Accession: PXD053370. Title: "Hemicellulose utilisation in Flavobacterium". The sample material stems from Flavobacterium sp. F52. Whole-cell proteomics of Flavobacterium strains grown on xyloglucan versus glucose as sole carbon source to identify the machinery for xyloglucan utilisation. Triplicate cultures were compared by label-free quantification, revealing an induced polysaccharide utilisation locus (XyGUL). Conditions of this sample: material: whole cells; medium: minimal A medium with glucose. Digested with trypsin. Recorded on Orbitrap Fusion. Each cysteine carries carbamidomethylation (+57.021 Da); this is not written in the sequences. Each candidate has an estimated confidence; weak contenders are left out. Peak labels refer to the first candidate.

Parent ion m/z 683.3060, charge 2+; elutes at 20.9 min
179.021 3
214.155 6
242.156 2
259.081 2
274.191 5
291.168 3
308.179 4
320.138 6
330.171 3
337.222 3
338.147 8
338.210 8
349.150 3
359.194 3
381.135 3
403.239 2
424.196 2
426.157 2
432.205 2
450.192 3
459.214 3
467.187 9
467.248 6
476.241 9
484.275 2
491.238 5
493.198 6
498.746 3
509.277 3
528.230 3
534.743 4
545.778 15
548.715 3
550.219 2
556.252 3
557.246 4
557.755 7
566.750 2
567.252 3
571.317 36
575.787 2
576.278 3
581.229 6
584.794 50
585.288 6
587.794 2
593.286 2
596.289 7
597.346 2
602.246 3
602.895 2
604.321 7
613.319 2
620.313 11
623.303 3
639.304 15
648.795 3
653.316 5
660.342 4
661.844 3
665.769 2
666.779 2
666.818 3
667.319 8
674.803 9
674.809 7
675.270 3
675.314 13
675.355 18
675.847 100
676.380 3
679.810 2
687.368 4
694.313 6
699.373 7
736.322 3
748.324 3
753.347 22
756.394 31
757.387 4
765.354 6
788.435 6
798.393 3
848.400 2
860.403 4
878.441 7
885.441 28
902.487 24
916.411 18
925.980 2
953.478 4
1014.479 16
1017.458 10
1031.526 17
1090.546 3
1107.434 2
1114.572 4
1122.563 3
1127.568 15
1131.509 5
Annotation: y2 = 274.191, y4 = 476.241, y5 = 639.304, y6 = 753.347, y7 = 916.411, y8 = 1017.458, y9 = 1131.509, b3 = 349.150, b4 = 450.192, y4-17 = 459.214, y6-17 = 736.322, y9-18^2 = 557.246, precursor-17^2 = 674.803
Proposed peptide: AYNTYNYSDVR (90%)
Modified residues: none
Calculated monoisotopic mass: 1364.5997 Da
Mass error: -1.6 ppm
Explained intensity: 14%
Backbone bonds with an ion: 7 of 10
Protein match: TonB-dependent receptor, plug (NU08_2201, A0A444VYC0)
Precursor neutral mass: 1364.597 Da